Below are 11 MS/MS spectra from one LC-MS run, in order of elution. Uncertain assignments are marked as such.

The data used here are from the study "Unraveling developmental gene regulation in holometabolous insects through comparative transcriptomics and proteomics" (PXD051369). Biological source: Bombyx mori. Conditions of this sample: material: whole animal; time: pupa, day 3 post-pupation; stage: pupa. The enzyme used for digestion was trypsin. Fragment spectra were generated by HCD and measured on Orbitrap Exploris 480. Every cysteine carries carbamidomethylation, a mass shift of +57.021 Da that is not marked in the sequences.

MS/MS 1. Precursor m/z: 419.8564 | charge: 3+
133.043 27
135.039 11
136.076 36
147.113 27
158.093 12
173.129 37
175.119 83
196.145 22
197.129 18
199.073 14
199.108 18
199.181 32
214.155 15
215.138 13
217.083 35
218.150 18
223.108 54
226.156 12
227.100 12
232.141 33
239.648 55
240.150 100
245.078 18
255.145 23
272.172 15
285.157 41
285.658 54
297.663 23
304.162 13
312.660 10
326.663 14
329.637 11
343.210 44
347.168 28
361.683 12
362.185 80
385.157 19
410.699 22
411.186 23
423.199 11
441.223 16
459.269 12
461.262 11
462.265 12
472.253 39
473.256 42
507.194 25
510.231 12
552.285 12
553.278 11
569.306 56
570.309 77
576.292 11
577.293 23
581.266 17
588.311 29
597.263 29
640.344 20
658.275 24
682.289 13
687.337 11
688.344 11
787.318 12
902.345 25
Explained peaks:
m/z 133.04: Imm-C(cam)
m/z 158.09: y1-17
m/z 175.12: y1
m/z 199.18: a2
m/z 304.16: y2
m/z 329.64: y5^2+
m/z 385.16: y6-18^2+
m/z 441.22: y3
m/z 507.19: y8-18^2+
m/z 658.28: y5
m/z 787.32: y6
m/z 902.35: y7
Possible peptides:
1. LLEDEGCHER: almost certain, 99%
Molecular formula: C50H80N16O20S
Monoisotopic mass: 1256.5456 Da
Measured neutral mass: 1256.547 Da

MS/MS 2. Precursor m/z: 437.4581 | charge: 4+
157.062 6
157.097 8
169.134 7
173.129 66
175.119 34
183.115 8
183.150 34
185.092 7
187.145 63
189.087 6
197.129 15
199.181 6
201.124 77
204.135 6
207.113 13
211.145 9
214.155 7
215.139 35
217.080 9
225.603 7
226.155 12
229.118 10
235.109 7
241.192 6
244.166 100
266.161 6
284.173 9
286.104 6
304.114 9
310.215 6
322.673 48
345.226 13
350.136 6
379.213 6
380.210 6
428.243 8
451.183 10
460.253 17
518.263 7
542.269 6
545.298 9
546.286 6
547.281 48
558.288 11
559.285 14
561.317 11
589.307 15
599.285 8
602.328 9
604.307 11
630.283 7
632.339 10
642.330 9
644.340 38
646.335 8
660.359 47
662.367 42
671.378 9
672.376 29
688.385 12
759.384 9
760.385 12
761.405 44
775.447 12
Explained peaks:
m/z 207.11: a2
m/z 235.11: b2
m/z 266.16: y2-18
m/z 284.17: y2
m/z 350.14: b3
m/z 451.18: b4
m/z 518.26: y4
m/z 542.27: y9^2+
m/z 589.31: y5
m/z 599.29: y10^2+
m/z 688.39: y6
Possible peptides:
1. FSDTVNEEHVAAYHK: highly likely, 90%
Molecular formula: C77H111N21O26
Monoisotopic mass: 1745.8009 Da
Measured neutral mass: 1745.803 Da

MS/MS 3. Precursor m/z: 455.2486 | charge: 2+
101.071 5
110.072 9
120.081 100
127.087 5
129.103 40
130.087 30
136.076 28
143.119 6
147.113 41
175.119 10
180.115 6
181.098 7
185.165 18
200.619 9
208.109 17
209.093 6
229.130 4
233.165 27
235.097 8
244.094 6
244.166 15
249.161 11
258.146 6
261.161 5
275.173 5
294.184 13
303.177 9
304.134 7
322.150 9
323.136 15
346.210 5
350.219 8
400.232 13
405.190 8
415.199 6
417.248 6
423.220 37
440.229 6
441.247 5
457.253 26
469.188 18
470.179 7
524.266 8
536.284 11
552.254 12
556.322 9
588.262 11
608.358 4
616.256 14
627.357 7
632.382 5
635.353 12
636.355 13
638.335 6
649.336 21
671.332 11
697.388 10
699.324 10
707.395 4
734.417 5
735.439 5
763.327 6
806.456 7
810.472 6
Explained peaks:
m/z 101.07: Imm-Q
m/z 120.08: Imm-F
m/z 129.10: y1-18
m/z 130.09: y1-17
m/z 147.11: y1
m/z 233.17: a2
m/z 258.15: y2-17
m/z 261.16: b2
m/z 275.17: y2
m/z 304.13: internal-TMA
m/z 346.21: y3
m/z 417.25: y4
m/z 649.34: y6
Possible peptides:
1. FITMAAQK: almost certain, 98%
Molecular formula: C41H68N10O11S
Monoisotopic mass: 908.4790 Da
Measured neutral mass: 908.483 Da

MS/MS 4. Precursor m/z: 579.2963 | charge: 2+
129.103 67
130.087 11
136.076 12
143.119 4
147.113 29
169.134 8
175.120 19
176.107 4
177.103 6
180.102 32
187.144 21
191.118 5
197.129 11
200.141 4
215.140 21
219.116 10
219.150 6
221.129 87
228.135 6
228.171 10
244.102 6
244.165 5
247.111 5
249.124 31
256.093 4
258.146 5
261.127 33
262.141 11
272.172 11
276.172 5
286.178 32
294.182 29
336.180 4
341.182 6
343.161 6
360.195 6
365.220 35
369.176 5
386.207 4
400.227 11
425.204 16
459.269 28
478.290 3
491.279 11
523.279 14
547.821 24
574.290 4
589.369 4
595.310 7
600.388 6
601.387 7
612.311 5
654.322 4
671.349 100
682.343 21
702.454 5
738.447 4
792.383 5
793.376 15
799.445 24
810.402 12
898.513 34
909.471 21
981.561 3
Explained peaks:
m/z 129.10: y1-18
m/z 130.09: y1-17
m/z 136.08: Imm-Y
m/z 147.11: y1
m/z 221.13: a2
m/z 249.12: b2
m/z 258.15: internal-SGI
m/z 262.14: y2
m/z 386.21: internal-QSGI
m/z 425.20: y3
m/z 595.31: y5
m/z 682.34: y6
m/z 793.38: y7-17
m/z 810.40: y7
m/z 909.47: y8
Possible peptides:
1. TFVQSGIYDK: almost certain, 99%
Molecular formula: C53H80N12O17
Monoisotopic mass: 1156.5764 Da
Measured neutral mass: 1156.578 Da

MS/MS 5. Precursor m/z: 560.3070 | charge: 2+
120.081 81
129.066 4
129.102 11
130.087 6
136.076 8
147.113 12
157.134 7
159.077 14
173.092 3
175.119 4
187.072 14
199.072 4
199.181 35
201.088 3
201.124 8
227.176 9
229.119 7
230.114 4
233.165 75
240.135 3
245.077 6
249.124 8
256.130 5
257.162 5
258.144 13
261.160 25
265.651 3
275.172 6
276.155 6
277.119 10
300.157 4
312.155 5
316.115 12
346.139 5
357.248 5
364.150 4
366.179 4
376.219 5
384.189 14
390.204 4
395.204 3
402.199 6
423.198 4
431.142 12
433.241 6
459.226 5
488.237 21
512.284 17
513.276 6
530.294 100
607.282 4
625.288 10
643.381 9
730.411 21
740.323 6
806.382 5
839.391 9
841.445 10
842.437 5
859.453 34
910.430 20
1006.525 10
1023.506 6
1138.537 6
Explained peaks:
m/z 120.08: Imm-F
m/z 129.10: y1-18
m/z 130.09: y1-17
m/z 147.11: y1
m/z 159.08: internal-GT
m/z 201.12: internal-SL
m/z 230.11: internal-TQ
m/z 233.17: a2
m/z 249.12: internal-FE-28
m/z 256.13: internal-PGT
m/z 257.16: y2-18
m/z 258.14: y2-17
m/z 261.16: b2
m/z 265.65: y5^2+
m/z 275.17: y2
m/z 277.12: internal-FE
m/z 346.14: internal-FES-18
m/z 364.15: internal-FES
m/z 376.22: y3
m/z 384.19: internal-PGTQ
m/z 390.20: b3
m/z 433.24: y4
m/z 459.23: b4-18
m/z 512.28: y5-18
m/z 530.29: y5
m/z 643.38: y6
m/z 730.41: y7
m/z 841.45: y8-18
m/z 859.45: y8
m/z 1006.53: y9
Possible peptides:
1. LFESLPGTQK: almost certain, 99%
Molecular formula: C51H82N12O16
Monoisotopic mass: 1118.5972 Da
Measured neutral mass: 1118.599 Da
Looks chimeric with: LLDAEDIAVDHPDEK (3+, m/z 560.61): b2 227.18, y2 276.16, y4 488.24, y6 740.32, y7 839.39, y8 910.43, y10 1138.54

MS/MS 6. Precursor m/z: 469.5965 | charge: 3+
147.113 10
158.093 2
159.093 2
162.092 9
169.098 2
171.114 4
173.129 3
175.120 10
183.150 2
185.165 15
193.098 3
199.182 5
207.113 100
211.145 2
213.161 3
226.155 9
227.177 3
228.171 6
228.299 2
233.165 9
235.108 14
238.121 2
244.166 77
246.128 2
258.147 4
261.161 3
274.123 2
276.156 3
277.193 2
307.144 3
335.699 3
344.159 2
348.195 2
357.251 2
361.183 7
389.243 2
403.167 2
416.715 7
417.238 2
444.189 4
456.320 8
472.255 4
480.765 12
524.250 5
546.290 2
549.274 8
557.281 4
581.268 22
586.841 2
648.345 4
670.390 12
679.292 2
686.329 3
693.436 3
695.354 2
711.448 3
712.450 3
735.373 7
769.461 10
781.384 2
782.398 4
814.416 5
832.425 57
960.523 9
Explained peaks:
m/z 147.11: y1
m/z 185.17: internal-LV-28
m/z 207.11: a2
m/z 213.16: internal-LV
m/z 226.16: internal-KP
m/z 228.17: internal-VK
m/z 233.17: internal-FL-28
m/z 235.11: b2
m/z 246.13: internal-CL-28
m/z 258.15: y2-18
m/z 261.16: internal-FL
m/z 274.12: internal-CL
m/z 276.16: y2
m/z 348.20: b3
m/z 389.24: y3
m/z 403.17: internal-CLE
m/z 416.72: y7^2+
m/z 444.19: internal-PSVC
m/z 472.26: y8-17^2+
m/z 480.77: y8^2+
m/z 549.27: y4
m/z 557.28: internal-PSVCL
m/z 586.84: y10^2+
m/z 648.35: y5
m/z 735.37: y6
m/z 814.42: y7-18
m/z 832.43: y7
m/z 960.52: y8
Possible peptides:
1. SFLVKPSVCLEK: almost certain, 99%
Molecular formula: C64H107N15O18S
Monoisotopic mass: 1405.7639 Da
Measured neutral mass: 1405.768 Da
Looks chimeric with: KLTIPASLGYGER (3+, m/z 468.93): y1 175.12, y3 361.18, b4 456.32, y4 524.25, y5 581.27, y7 781.38

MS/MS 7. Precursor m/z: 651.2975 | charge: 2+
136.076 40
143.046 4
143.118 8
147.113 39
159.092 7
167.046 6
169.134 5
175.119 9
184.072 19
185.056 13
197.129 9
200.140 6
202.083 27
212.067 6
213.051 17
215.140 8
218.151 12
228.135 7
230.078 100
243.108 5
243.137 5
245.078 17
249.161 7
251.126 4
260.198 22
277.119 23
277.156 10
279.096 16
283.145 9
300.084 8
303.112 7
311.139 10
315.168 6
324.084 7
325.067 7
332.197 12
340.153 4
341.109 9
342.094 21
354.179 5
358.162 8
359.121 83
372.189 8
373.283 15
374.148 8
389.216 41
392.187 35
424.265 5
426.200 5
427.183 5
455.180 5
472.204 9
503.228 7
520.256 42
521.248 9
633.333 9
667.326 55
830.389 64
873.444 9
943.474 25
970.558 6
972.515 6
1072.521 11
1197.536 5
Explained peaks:
m/z 136.08: Imm-Y
m/z 147.11: y1
m/z 200.14: y2-18
m/z 202.08: a2
m/z 212.07: b2-18
m/z 213.05: b2-17
m/z 215.14: internal-EL-28
m/z 218.15: y2
m/z 230.08: b2
m/z 243.11: internal-GNA
m/z 243.14: internal-EL
m/z 245.08: internal-DE
m/z 249.16: internal-LY-28
m/z 277.16: internal-LY
m/z 283.15: internal-YF-28
m/z 303.11: internal-MGN
m/z 311.14: internal-YF
m/z 315.17: y3-17
m/z 332.20: y3
m/z 340.15: internal-DEL-18
m/z 341.11: b3-18
m/z 342.09: b3-17
m/z 358.16: internal-DEL
m/z 359.12: b3
m/z 372.19: y4-17
m/z 374.15: internal-MGNA
m/z 389.22: y4
m/z 455.18: b4-17
m/z 472.20: b4
m/z 503.23: y5-17
m/z 520.26: y5
m/z 667.33: y6
m/z 830.39: y7
m/z 943.47: y8
m/z 1072.52: y9
Possible peptides:
1. NDELYFMGNAK: almost certain, 99%
Molecular formula: C57H84N14O19S
Monoisotopic mass: 1300.5758 Da
Measured neutral mass: 1300.580 Da

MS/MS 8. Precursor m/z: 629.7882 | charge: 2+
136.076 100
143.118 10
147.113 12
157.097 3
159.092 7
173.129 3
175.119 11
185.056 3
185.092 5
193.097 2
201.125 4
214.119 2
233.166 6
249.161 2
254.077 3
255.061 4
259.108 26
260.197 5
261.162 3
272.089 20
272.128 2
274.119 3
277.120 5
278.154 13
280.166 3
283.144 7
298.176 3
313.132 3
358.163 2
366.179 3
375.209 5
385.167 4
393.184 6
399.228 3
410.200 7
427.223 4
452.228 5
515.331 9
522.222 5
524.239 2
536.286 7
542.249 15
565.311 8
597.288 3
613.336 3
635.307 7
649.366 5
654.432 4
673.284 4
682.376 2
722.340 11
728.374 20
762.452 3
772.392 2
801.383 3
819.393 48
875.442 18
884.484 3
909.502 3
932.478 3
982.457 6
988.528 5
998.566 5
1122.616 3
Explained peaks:
m/z 136.08: Imm-Y
m/z 147.11: y1
m/z 157.10: internal-PS-28
m/z 173.13: internal-SL-28
m/z 185.09: internal-PS
m/z 201.13: internal-SL
m/z 259.11: b2-18
m/z 277.12: b2
m/z 278.15: y2
m/z 280.17: internal-PSL-18
m/z 298.18: internal-PSL
m/z 358.16: internal-LED
m/z 393.18: y3
m/z 410.20: y7^2+
m/z 522.22: y4
m/z 542.25: internal-PSLED
m/z 635.31: y5
m/z 673.28: internal-PSLEDM
m/z 722.34: y6
m/z 801.38: y7-18
m/z 819.39: y7
m/z 982.46: y8
Possible peptides:
1. [+42.0106]-SFYPSLEDMK: almost certain, 99%
Molecular formula: C57H83N11O19S
Monoisotopic mass: 1257.5587 Da
Measured neutral mass: 1257.562 Da

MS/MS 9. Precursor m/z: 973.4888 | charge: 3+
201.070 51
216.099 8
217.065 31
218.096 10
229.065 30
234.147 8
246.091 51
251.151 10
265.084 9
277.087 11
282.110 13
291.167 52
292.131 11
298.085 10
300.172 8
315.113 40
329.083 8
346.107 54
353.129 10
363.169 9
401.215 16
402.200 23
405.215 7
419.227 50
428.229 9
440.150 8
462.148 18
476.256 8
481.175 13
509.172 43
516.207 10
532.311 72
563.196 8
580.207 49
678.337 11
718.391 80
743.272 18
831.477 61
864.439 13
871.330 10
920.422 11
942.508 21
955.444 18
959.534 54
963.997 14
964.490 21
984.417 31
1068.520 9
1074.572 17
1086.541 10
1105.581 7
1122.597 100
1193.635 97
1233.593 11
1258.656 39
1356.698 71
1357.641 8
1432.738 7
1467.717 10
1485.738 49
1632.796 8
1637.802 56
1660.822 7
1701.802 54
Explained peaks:
m/z 251.15: b2
m/z 678.34: y6
m/z 864.44: y8
m/z 1068.52: b10-18
m/z 1074.57: y10
m/z 1086.54: b10
m/z 1233.59: b11
m/z 1258.66: y12
m/z 1660.82: b15
Possible peptides:
1. LHLQGTDYGTFLANEPSPLSVSTIDDK: highly likely, 90%
Molecular formula: C129H200N32O45
Monoisotopic mass: 2917.4345 Da
Measured neutral mass: 2917.445 Da

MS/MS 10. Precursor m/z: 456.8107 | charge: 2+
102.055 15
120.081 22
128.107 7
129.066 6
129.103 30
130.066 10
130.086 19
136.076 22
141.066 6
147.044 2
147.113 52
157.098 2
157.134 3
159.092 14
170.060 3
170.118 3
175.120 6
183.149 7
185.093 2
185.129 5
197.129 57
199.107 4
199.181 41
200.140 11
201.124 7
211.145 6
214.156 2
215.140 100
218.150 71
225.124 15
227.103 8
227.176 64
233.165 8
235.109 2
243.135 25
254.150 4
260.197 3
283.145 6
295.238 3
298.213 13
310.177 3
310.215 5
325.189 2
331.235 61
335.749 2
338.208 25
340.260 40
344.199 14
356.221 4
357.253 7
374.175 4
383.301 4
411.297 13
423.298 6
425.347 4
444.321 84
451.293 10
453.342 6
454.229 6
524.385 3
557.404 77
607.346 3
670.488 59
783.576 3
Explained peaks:
m/z 102.06: a1
m/z 129.10: y1-18
m/z 130.09: y1-17
m/z 147.11: y1
m/z 157.13: internal-LA-28
m/z 185.13: internal-LA
m/z 199.18: internal-LL-28
m/z 200.14: y2-18
m/z 201.12: y2-17
m/z 215.14: a2
m/z 218.15: y2
m/z 225.12: b2-18
m/z 227.18: internal-LL
m/z 243.14: b2
m/z 298.21: internal-LLA
m/z 331.24: y3
m/z 335.75: y6^2+
m/z 338.21: b3-18
m/z 340.26: internal-LLL
m/z 356.22: b3
m/z 411.30: internal-LLLA
m/z 444.32: y4
m/z 451.29: b4-18
m/z 453.34: internal-LLLL
m/z 557.40: y5
m/z 670.49: y6
m/z 783.58: y7
Possible peptides:
1. ELLLLLAK: almost certain, 98%
Molecular formula: C44H81N9O11
Monoisotopic mass: 911.6056 Da
Measured neutral mass: 911.607 Da

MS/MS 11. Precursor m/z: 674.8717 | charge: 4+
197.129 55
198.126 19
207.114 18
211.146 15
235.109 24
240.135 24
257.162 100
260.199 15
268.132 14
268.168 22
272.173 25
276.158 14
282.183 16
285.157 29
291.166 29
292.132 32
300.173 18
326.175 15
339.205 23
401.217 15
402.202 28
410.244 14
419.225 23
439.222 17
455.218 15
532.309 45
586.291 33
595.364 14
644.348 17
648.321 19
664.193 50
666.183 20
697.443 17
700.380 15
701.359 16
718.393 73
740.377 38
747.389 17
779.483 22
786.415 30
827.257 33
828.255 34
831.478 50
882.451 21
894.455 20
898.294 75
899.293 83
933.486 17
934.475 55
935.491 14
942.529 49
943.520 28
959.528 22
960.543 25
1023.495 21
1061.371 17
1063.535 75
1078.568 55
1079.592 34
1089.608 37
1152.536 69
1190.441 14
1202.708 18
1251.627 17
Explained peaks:
m/z 207.11: a2
m/z 235.11: b2
m/z 300.17: y3-17
m/z 644.35: b7
m/z 740.38: y6
m/z 786.42: b9
m/z 882.45: y8
m/z 1078.57: y10
Possible peptides:
1. YAAAPVAAAPVAAAPIAAAPVAAPYYAAR: about even, 60%
2. other: about even, 40%
Measured neutral mass: 2695.458 Da